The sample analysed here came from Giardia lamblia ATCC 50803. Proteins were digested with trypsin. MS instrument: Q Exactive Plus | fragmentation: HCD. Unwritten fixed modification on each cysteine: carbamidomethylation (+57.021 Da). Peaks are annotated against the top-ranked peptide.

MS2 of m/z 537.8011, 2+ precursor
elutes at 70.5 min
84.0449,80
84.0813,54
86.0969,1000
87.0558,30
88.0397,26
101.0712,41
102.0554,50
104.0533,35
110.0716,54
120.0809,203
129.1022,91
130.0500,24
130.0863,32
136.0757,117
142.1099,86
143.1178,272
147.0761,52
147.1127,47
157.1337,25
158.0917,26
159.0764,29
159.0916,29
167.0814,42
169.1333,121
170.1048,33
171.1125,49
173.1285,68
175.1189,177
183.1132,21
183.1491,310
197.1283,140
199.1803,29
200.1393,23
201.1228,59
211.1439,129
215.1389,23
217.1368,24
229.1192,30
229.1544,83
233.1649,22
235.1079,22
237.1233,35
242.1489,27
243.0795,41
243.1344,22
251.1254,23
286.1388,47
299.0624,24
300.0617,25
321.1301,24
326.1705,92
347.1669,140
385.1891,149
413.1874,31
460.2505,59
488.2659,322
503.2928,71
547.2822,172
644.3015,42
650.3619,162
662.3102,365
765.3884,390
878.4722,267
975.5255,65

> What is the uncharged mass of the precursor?
The m/z less the proton mass (1.00728), all multiplied by 2, is 1073.588 Da.

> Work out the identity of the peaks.
175.1189 (y1 +R); 503.2928 (y4 +TNL); 650.3619 (y5 +F); 765.3884 (y6 +D); 878.4722 (y7 +L); 975.5255 (y8 +P); 488.2659 (y8++); 197.1283 (b2 +VP); 158.0917 (y1-NH3); 169.1333 (a2); 183.1491 (int PL-CO); 201.1228 (int LD-CO); 211.1439 (int PL); 229.1192 (int LD); 326.1705 (int PLD); 86.0969 (imm L/I); 87.0558 (imm N); 88.0397 (imm D); 120.0809 (imm F)

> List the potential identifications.
VPLDFTNLR
How sure: 99%